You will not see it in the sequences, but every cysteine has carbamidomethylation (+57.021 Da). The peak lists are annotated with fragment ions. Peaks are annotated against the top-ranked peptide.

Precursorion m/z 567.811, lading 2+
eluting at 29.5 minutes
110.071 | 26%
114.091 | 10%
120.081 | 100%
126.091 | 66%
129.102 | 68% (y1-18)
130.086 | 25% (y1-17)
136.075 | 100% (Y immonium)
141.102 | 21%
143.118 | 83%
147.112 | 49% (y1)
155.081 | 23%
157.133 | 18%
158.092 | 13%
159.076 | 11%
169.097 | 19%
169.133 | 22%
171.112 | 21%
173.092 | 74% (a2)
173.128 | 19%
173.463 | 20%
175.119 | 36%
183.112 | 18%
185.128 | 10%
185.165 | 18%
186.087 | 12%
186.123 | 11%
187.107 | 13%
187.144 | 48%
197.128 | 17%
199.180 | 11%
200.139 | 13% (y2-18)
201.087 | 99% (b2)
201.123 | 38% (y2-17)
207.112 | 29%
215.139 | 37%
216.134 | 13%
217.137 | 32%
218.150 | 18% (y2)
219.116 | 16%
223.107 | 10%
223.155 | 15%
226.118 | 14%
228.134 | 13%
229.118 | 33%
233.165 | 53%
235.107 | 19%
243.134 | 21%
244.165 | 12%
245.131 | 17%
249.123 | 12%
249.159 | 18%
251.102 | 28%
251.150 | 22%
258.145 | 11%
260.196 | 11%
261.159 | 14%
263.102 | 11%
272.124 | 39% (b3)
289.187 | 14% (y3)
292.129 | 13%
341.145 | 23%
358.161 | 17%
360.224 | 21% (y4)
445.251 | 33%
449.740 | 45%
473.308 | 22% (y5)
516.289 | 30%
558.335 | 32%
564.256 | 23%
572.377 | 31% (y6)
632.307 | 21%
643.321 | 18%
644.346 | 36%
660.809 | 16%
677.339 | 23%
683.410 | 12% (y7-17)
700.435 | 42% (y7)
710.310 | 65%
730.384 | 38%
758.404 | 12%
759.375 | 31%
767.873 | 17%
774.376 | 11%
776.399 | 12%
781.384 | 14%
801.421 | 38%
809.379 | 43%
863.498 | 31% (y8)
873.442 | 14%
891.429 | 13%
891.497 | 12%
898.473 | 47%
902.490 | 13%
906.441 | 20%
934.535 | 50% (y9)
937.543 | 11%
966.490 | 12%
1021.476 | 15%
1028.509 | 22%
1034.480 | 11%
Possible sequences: {"AEAYQVLAAAK": 0.99}
PTMs: none | Elemental formula: C51H83N13O16 | Bond coverage: 9 of 10 | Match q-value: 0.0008 | Order not shown by the fragments: A1-E2

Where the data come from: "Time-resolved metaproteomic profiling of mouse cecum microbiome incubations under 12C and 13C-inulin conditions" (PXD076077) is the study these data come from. Digest: trypsin. MS instrument: Orbitrap Fusion | fragmentation: HCD.